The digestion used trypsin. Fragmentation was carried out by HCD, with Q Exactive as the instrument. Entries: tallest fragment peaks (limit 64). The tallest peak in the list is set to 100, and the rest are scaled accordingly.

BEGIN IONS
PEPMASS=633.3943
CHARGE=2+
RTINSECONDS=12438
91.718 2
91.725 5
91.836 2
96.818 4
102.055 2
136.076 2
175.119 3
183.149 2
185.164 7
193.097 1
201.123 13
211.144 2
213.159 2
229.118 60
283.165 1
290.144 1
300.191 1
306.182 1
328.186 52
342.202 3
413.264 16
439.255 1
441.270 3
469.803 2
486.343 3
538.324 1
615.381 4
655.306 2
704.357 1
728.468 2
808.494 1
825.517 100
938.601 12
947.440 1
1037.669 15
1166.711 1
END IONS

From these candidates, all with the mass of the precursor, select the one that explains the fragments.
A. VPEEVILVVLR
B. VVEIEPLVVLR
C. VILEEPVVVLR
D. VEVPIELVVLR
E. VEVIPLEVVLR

VEVIPLEVVLR, labeled E. Matched b and y ions stand at 3 for A, 9 for B, 4 for C, 10 for D and 14 for E.

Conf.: 99%
Peak labels: 102.055 is Imm-E | 175.119 is y1+ | 183.149 is internal IP-CO | 185.164 is internal VI-CO | 201.123 is a2+ | 211.144 is internal IP | 213.159 is internal VI | 229.118 is b2+ | 300.191 is a3+ | 328.186 is b3+ | 342.202 is internal EVI | 413.264 is y7++ | 439.255 is internal EVIP | 441.270 is b4+ | 469.803 is y8++ | 486.343 is y4+ | 538.324 is b5+ | 615.381 is y5+ | 728.468 is y6+ | 808.494 is y7-NH3+ | 825.517 is y7+ | 938.601 is y8+ | 1037.669 is y9+ | 1166.711 is y10+